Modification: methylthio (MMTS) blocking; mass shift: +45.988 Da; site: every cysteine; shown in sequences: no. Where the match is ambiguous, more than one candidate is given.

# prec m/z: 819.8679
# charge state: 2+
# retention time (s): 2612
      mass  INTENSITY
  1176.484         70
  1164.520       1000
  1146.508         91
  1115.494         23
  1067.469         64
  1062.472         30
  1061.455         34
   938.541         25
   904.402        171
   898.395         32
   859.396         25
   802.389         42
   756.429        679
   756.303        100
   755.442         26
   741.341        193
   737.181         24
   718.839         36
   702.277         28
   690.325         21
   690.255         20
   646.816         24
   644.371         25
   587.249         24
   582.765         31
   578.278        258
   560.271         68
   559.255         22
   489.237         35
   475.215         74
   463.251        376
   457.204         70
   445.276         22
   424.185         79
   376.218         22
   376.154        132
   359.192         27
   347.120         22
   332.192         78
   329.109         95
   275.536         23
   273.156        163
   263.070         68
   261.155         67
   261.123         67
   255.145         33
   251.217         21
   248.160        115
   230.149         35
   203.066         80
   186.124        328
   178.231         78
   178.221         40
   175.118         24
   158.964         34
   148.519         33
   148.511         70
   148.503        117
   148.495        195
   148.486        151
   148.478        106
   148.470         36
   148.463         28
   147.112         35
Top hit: SDSGKPYYYN(+0.98)SQTK (confidence 0.99)
Modifications: deamidation on N10
Molecular formula: C72H103N17O27
Theoretical neutral mass: 1637.7209 Da
Mass error: +0.2 ppm
Matched intensity: 61%
Measured neutral mass: 1637.721 Da
Ion assignments:
y1 147.112
int GK 186.124
b2 203.066
y2-18 230.149
y2 248.160
int SGK-18 255.145
int PY 261.123
int SGK 273.156
b4-18 329.109
b4 347.120
y3-17 359.192
y3 376.218
int PYY 424.185
b5-18 457.204
y4 463.251
b5 475.215
y5-18 560.271
y5 578.278
y9^2 582.765
int PYYY 587.249
y10^2 646.816
int PYYYN(+0.98) 702.277
y12^2 718.839
y6 741.341
b8 898.395
y7 904.402
b9 1061.455
y8 1067.469
y9-18 1146.508
y9 1164.520
b10 1176.484

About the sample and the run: The sample was prepared from Mus musculus. Sample details: strain: TSGFP trophoblast stem cell line; material: trophoblast stem cells; genotype: Tbl1x-3xFlag overexpression; treatment: PD0325901; dose: 3 µM; extract: anti-FLAG co-immunoprecipitation of nuclear extract, on-bead digest; method: Orbitrap Fusion Lumos. Digestion of the proteins employed trypsin. The spectra were recorded with HCD fragmentation.